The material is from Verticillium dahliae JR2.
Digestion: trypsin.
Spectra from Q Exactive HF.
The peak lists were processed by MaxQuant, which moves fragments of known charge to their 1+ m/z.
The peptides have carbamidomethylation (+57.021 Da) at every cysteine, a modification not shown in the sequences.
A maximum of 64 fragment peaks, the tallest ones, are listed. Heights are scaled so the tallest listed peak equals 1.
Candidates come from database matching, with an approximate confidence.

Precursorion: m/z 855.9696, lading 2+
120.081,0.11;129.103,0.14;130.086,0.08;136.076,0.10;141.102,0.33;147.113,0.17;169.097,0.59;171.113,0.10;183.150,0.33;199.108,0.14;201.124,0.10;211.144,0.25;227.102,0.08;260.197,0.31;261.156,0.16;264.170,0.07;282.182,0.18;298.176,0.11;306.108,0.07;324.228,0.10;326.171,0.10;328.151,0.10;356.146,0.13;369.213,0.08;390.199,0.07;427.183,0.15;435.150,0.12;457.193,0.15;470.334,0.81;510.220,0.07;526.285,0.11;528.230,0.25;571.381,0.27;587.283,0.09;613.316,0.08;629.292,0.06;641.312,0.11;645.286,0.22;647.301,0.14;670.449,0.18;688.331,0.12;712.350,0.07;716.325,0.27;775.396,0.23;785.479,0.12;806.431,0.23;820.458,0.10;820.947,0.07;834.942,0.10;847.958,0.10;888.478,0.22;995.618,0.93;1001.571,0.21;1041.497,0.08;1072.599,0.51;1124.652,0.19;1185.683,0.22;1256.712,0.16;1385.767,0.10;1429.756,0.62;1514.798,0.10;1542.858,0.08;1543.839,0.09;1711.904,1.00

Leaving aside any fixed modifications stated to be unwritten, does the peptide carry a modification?
Yes, this peptide has dioxidation on W5.

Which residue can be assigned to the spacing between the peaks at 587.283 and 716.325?
The residue matching the gap of 129.042 is glutamate (E), residue mass 129.043.

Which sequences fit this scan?
APISW(+31.99)EPIDVTPILK - highly likely, 90%

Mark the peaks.
y1 147.113, y2 260.197, y4 470.334, y5 571.381, y6 670.449, y7 785.479, y9 995.618, y10 1124.652, y12 1429.756, y13 1542.858, y14++ 820.458, b2 169.097, b3 282.182, b4 369.213, b5 587.283, b6 716.325, b9 1041.497, y1-H2O 129.103, y1-NH3 130.086, b3-H2O 264.170, a2 141.102, a6 688.331, int. TP-CO 171.113, int. PI-CO 183.150, int. TP 199.108, int. IS 201.124, int. PI 211.144, int. EP 227.102, int. PIS 298.176, int. SW(+31.99) 306.108, int. PIL 324.228, int. PID 326.171, int. SW(+31.99)E 435.150, int. PIDVT 526.285, int. PISW(+31.99)E 645.286

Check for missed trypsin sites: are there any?
Missed sites: 0.

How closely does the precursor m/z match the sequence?
That is an error of +0.4 ppm, since the calculated m/z is 855.9693.